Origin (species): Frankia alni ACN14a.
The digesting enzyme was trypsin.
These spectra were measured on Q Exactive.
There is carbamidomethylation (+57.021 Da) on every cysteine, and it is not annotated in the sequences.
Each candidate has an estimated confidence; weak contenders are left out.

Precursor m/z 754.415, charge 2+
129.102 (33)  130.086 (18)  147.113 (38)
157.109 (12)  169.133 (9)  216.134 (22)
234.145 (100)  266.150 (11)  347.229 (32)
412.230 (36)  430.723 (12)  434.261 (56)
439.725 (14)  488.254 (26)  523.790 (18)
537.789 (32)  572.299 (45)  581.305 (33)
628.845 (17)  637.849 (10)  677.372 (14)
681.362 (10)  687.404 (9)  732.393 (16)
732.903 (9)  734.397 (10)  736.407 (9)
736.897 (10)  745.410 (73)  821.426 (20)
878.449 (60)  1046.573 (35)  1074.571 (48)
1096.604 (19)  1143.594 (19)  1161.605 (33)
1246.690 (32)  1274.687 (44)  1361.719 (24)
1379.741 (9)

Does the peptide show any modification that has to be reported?
No reportable modification.

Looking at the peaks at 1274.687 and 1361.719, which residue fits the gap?
Delta = 87.032; match: serine (S) (residue mass 87.032).

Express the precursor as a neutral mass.
Subtract 1.00728 from the m/z and multiply the result by 2: 1506.815 Da.

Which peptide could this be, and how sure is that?
RPGTPPAGSGPVSLSK, very strong

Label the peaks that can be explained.
y1-H2O+ 129.10, y1-NH3+ 130.09, y1+ 147.11, y2-H2O+ 216.13, y2+ 234.15, internal PPA 266.15, y3+ 347.23, b4+ 412.23, b10-H2O++ 430.72, y4+ 434.26, b10++ 439.73, b11++ 488.25, b12++ 537.79, b13-H2O++ 572.30, b13++ 581.31, b14-H2O++ 628.85, b14++ 637.85, b7+ 677.37, b15++ 681.36, y7+ 687.40, b8+ 734.40, precursor-H2O++ 745.41, b9+ 821.43, b10+ 878.45, a12+ 1046.57, b12+ 1074.57, y12+ 1096.60, b13-H2O+ 1143.59, b13+ 1161.61, a14+ 1246.69, b14+ 1274.69, b15+ 1361.72

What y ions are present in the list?
y1, y2, y3, y4, y7 and y12.

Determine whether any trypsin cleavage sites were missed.
No, none.

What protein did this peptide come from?
Tellurium resistance protein terA (Partial) (terA, Q0RDE9), residues 8 to 23.